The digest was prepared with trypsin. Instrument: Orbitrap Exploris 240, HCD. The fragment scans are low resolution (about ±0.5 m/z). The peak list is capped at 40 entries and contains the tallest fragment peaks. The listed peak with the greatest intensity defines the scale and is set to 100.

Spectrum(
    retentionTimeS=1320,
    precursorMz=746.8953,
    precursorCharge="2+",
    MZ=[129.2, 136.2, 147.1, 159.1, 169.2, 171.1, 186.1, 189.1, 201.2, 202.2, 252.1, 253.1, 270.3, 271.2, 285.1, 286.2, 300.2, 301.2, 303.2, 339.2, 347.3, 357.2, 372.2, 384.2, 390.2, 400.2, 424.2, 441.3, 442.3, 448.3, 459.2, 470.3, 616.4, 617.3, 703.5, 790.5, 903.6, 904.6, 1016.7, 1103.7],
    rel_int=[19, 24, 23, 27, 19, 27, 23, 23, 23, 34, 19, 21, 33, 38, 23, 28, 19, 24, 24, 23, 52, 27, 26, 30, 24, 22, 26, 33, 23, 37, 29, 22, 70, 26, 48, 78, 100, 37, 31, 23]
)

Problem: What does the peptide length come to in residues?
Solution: Number of residues: 15.

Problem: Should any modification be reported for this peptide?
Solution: No reportable modification.

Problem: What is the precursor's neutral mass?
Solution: Neutral mass = 2 × (m/z − 1.00728) = 1491.776 Da.

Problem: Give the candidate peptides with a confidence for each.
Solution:
1. STNSSIISSPATSIK [0.99]

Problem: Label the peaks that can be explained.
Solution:
- 129.2: y1-H2O+
- 147.1: y1+
- 171.1: b2-H2O+
- 189.1: b2+
- 285.1: b3-H2O+
- 286.2: b3-NH3+
- 303.2: b3+
- 347.3: y3+
- 372.2: b4-H2O+
- 390.2: b4+
- 448.3: y4+
- 459.2: b5-H2O+
- 616.4: y6+
- 617.3: y6+ 13C
- 703.5: y7+ or b7+
- 790.5: y8+
- 903.6: y9+
- 904.6: y9+ 13C
- 1016.7: y10+
- 1103.7: y11+

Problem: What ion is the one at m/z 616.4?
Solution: It is y6+ at m/z 616.4: the last 6 residues (PATSIK), charge 1+.

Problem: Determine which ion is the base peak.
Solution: For m/z 903.6, the assignment is y9+: the last 9 residues (ISSPATSIK), charge 1+.

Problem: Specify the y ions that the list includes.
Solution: y1, y3, y4, y6, y8, y9, y10 and y11.